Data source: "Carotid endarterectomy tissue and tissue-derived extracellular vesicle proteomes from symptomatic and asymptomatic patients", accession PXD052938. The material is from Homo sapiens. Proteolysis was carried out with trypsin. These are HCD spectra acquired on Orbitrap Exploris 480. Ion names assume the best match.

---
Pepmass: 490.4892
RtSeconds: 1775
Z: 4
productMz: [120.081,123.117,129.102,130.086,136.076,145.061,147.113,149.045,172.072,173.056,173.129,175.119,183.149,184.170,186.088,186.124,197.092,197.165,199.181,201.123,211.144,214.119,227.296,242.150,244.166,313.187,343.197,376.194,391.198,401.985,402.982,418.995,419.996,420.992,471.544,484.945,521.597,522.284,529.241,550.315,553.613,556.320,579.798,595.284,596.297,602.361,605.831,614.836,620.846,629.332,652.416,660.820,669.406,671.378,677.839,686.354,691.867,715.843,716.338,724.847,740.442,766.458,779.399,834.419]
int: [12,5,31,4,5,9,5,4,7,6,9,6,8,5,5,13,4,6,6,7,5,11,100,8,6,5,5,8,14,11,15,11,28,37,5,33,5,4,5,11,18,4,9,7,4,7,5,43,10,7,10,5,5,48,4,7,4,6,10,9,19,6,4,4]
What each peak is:
y1 +R	175.119
y4 +SGG	376.194
y6 +II	602.361
y11++	596.297
y12++ +E	660.820
y13++ +Q	724.847
y15+++ +PL	553.613
b2 +DG	173.056
y13-H2O++	715.843
y13-NH3++	716.338
a2	145.061
ID: DGQPLQEDEAHHIISGGR, probability 0.90
Formula: C81H127N27O30
Calculated mass: 1957.9242 Da
Explained intensity: 12%
Cleavages seen: 8 of 17
Precursor neutral mass: 1957.928 Da
Order not fixed by the main ion series: D1-G2, P4-L5, D8-H12, S15-G17